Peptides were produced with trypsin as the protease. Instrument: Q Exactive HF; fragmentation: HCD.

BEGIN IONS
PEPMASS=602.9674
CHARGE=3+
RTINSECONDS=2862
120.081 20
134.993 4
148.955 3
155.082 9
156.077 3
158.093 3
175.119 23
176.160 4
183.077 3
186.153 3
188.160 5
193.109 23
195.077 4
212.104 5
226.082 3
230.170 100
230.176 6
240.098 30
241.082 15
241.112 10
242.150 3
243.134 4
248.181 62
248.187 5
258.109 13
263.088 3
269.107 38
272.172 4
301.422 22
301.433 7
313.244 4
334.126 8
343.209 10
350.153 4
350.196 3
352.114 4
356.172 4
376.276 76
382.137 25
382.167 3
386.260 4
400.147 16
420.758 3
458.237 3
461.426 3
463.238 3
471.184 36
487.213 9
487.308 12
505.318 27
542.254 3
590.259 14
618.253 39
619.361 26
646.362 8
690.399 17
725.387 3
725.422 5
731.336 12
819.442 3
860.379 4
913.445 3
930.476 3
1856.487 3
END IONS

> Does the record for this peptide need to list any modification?
Yes. What should be reported: a TMT 6/10/11-plex tag on K13.

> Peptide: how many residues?
Residues: 13.

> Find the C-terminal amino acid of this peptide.
Lysine, i.e. K.

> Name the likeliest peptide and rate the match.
{"HMMAFIEQEANEK[TMT6plex]": "strong, 90%"}

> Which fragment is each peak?
immonium F 120.081 | cleaved tag 230.170 | int. EQ-H2O 240.098 | a(2) 241.112 | int. IE 243.134 | int. EQ 258.109 | int. MM 263.088 | b(2) 269.107 | int. MMA 334.126 | int. MAF 350.153 | y(1) 376.276 | b(3)-H2O 382.137 | b(3) 400.147 | int. MAFI 463.238 | b(4) 471.184 | y(2)-H2O 487.308 | y(2) 505.318 | a(5) 590.259 | b(5) 618.253 | y(3) 619.361 | y(4) 690.399 | b(6) 731.336 | y(5) 819.442 | b(7) 860.379 | y(6)-NH3 930.476

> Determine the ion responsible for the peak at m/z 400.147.
m/z 400.147, ion b(3), the first 3 residues (HMM), charge 1+.

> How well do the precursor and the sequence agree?
The error is +8.9 ppm, given a calculated m/z of 602.9621.

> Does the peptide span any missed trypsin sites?
None were missed.